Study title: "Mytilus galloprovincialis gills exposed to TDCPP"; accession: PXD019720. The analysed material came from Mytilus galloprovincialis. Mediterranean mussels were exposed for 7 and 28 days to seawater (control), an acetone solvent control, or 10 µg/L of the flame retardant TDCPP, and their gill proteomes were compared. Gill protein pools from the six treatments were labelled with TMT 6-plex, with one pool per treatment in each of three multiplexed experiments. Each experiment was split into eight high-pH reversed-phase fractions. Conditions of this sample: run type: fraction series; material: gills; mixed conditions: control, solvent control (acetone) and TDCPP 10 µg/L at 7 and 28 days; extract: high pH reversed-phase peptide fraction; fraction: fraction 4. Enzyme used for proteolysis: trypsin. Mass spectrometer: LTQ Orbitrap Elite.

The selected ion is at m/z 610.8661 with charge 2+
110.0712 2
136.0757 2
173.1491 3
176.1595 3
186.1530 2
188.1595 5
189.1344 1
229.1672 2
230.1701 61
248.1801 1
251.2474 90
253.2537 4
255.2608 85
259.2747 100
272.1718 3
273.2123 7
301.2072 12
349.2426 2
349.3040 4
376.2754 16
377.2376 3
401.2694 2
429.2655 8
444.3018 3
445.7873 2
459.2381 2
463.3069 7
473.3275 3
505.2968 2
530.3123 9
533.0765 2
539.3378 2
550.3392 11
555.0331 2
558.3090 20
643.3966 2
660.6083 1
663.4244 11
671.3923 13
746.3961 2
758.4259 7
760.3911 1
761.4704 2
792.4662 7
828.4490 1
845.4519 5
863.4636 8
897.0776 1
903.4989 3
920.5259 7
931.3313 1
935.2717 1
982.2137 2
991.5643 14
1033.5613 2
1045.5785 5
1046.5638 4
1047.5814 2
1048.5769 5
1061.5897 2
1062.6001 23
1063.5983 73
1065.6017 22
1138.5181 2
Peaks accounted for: y1 = 376.2754, y2 = 463.3069, y3 = 550.3392, y4 = 663.4244, y5 = 792.4662, y6 = 920.5259, b1 = 301.2072, b2 = 429.2655, b3 = 558.3090, b4 = 671.3923, b5 = 758.4259, b6 = 845.4519, y6-17 = 903.4989, a1 = 273.2123, a2 = 401.2694, a3 = 530.3123, a4 = 643.3966, cleaved tag = 230.1701
Suggested sequence: [+229.1629]-AQELSSK[+229.1629], 0.99
PTMs: a TMT 6/10/11-plex tag on the N-terminus and a TMT 6/10/11-plex tag on K7 | Chemical formula: C47[13C]8H95N11[15N]2O17 | Monoisotopic mass: 1219.7178 Da | Matched intensity: 29% | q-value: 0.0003 | Source protein: Nesprin-1 (MGAL_10B088968, A0A8B6F2T3) | Organism: Mytilus galloprovincialis